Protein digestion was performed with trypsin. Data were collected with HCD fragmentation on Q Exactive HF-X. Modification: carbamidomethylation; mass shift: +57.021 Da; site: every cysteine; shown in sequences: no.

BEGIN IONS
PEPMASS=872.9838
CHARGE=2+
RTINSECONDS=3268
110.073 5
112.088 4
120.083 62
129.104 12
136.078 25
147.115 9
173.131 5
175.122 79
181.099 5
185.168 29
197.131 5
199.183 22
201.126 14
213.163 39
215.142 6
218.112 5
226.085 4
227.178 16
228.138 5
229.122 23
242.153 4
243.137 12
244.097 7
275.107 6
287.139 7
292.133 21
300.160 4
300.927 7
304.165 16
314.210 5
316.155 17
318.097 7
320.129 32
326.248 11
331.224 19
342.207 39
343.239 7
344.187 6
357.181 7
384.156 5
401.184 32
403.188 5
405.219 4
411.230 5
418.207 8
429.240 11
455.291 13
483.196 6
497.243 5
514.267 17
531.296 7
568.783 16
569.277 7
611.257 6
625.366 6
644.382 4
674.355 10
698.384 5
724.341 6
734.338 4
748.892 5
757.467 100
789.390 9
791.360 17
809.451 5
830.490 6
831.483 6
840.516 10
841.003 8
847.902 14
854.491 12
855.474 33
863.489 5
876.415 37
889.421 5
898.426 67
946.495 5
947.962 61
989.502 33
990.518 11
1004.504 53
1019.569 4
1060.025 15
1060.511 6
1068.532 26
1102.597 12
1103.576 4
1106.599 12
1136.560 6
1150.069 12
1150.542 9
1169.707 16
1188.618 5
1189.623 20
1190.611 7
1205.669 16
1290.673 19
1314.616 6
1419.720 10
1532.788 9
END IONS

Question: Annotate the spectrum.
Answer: y1 (175.122); y2 (304.165); y5 (674.355); y6 (789.390); y7 (876.415); y8 (989.502); y9 (1102.597); y10 (1189.623); y11 (1290.673); y12 (1419.720); y13 (1532.788); b2 (213.163); b3 (326.248); b4 (455.291); y2-NH3 (287.139); b6-H2O (625.366); a2 (185.168); internal SLL (314.210); internal LSD (316.155); internal LET (344.187); internal LLSD (429.240); imm. R-NH3 (112.088)

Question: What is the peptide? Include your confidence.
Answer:
#1 VILETSLLSDEQIER 99%